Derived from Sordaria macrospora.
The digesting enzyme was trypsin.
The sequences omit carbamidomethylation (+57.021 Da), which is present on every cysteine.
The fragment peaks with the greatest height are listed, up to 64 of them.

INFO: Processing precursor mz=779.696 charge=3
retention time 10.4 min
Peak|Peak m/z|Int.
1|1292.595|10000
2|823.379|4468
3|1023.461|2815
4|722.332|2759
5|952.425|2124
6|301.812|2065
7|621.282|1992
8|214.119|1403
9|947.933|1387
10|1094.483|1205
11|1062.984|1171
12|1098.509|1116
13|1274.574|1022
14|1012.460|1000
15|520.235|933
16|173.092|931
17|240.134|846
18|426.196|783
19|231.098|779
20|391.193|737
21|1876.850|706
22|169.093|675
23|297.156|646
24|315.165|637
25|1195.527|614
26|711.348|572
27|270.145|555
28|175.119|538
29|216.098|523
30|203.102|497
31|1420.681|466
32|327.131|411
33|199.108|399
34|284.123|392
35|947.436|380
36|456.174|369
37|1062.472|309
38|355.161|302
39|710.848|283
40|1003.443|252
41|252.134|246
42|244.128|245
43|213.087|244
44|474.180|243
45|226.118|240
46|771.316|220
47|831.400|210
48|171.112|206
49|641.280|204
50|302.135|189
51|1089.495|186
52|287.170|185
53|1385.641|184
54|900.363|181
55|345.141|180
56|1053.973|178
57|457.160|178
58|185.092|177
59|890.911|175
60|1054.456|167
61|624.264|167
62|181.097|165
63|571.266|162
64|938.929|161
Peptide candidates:
- AAATENTEEKPTAAETTTESER (secure)
Chemical formula: C93H153N27O43
Calculated monoisotopic mass: 2336.0616 Da
Explained intensity: 80%
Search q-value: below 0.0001
Source protein: SAP domain-containing protein (SMACR_12594, A0A8S8ZLL0)
Protein positions: 76-97
Species: Sordaria macrospora
Precursor neutral mass: 2336.066 Da
Residues whose order the peaks leave open: N6-E9, S20-E21
Peak annotations: 171.11 internal PT-CO; 173.09 internal AT; 175.12 y1; 181.10 internal PT-H2O; 185.09 internal TT-H2O; 199.11 internal PT; 203.10 internal TT; 213.09 internal TE-H2O; 214.12 b3; 216.10 internal NT; 226.12 internal AAT-H2O; 231.10 internal TE; 244.13 internal AAT; 252.13 internal PTA-H2O; 270.15 internal PTA; 287.17 a4; 297.16 b4-H2O; 302.14 y5-H2O++; 315.17 b4; 327.13 internal TEN-H2O; 345.14 internal TEN; 391.19 y3; 426.20 b5-H2O; 474.18 internal ENTE; 520.24 y4; 621.28 y5; 641.28 b7-H2O; 710.85 y13++; 722.33 y6; 771.32 b8-NH3; 823.38 y7; 900.36 b9-NH3; 938.93 y17-NH3++; 947.44 y17++; 952.43 y8; 1003.44 y18-NH3++; 1023.46 y9; 1053.97 y19-NH3++; 1062.47 y19++; 1089.50 y20-NH3++; 1094.48 y10; 1195.53 y11; 1274.57 y12-H2O; 1292.60 y12; 1385.64 b14; 1420.68 y13; 1876.85 y17-NH3